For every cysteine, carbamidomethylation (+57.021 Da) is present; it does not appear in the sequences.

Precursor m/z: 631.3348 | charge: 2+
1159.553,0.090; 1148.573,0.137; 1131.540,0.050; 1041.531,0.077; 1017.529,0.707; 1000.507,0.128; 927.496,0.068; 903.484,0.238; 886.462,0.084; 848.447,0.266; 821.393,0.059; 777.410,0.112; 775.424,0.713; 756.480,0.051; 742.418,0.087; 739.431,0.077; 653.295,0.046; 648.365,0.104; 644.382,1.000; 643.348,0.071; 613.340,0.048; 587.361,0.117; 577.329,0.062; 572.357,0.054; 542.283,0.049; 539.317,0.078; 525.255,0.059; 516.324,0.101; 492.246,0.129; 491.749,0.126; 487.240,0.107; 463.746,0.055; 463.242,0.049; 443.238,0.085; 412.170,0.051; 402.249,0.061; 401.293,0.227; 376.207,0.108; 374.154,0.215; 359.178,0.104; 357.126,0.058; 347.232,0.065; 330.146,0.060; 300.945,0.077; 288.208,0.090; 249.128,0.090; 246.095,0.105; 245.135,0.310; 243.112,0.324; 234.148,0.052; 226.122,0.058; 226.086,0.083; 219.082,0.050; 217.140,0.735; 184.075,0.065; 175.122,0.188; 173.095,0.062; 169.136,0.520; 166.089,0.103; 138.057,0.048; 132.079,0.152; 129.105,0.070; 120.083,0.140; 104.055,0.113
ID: IMNQMGADILR
Reliability: very high
Theoretical neutral mass: 1260.6319 Da
Mass error: +18.4 ppm
Explained intensity: 61%
Bond coverage: 10 of 10
Protein match: Isoleucine--tRNA ligase (ileS, A0A1D2JR27)
Taxon: Brochothrix thermosphacta
Order not shown by the fragments: none
Annotation: [(175.122, "y1+ +R"), (288.208, "y2+ +L"), (401.293, "y3+ +I"), (516.324, "y4+ +D"), (587.361, "y5+ +A"), (644.382, "y6+ +G"), (775.424, "y7+ +M"), (903.484, "y8+ +Q"), (1017.529, "y9+ +N"), (1148.573, "y10+ +M"), (245.135, "b2+ +IM"), (359.178, "b3+ +N"), (487.240, "b4+ +Q"), (886.462, "y8-NH3+"), (443.238, "y8-H2O++"), (1000.507, "y9-NH3+"), (1131.540, "y10-NH3+"), (217.140, "a2+"), (243.112, "int(NQ)"), (246.095, "int(MN)"), (374.154, "int(MNQ)"), (104.055, "immonium M")]
Probably co-isolated: ANKTDLVNSVAEATELSK, 3+, precursor 630.67. Ions: y2+ 234.148, y3+ 347.232, y5+ 577.329, b6+ 643.348, y6+ 648.365, b7+ 742.418, y7+ 777.410, y8+ 848.447

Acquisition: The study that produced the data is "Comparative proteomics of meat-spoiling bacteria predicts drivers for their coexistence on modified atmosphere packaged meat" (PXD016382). Recorded for this sample: material: bacterial cells; medium: meat simulation medium; time: exponential growth phase. Enzymatic digestion was performed using trypsin. Instrument: Q Exactive HF-X (fragmentation by HCD).